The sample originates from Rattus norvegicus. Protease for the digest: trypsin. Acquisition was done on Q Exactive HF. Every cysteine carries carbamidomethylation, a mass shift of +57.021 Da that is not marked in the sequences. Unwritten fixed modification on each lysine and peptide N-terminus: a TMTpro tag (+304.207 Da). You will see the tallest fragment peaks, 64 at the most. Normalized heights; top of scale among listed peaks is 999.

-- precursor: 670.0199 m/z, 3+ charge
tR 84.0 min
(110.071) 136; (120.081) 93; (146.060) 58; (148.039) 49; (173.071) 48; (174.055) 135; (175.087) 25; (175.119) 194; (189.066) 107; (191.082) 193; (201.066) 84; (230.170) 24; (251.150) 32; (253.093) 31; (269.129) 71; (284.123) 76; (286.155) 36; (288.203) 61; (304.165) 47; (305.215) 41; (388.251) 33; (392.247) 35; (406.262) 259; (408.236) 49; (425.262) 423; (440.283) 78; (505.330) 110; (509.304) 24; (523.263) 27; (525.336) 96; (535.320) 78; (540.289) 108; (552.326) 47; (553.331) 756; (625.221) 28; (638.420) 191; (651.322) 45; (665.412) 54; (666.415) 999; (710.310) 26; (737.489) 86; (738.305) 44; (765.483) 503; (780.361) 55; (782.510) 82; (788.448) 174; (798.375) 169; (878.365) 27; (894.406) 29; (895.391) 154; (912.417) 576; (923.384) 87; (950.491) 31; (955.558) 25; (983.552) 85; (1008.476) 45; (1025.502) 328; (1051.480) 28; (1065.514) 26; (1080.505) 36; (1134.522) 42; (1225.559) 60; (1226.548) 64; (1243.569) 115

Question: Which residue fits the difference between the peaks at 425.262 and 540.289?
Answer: The observed gap, 115.027, agrees with the residue mass of aspartate (D), 115.027.

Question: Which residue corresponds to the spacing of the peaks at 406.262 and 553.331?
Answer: With a residue mass of 147.068, phenylalanine (F) matches the gap of 147.069.

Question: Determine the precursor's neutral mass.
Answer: 2007.038 Da. Working: subtract the proton mass 1.00728 from the m/z, then multiply by 3.

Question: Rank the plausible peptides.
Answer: TFLVW(+31.99)INEEDHLR (0.90)

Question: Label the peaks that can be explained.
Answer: H immonium = 110.071, F immonium = 120.081, y(1) = 175.119, HL internal = 251.150, DH internal = 253.093, y(2) = 288.203, intact tag = 305.215, b(1) = 406.262, y(3)-NH3 = 408.236, y(3) = 425.262, y(4)-NH3 = 523.263, a(2) = 525.336, b(2)-H2O = 535.320, y(4) = 540.289, b(2) = 553.331, a(3) = 638.420, y(5)-H2O = 651.322, b(3) = 666.415, a(4) = 737.489, b(4) = 765.483, y(6)-H2O = 780.361, y(6) = 798.375, y(7)-H2O = 894.406, y(7)-NH3 = 895.391, y(7) = 912.417, a(5) = 955.558, b(5) = 983.552, y(8)-NH3 = 1008.476, y(8) = 1025.502, y(9)-H2O = 1225.559, y(9)-NH3 = 1226.548, y(9) = 1243.569

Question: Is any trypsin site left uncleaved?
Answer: None were missed.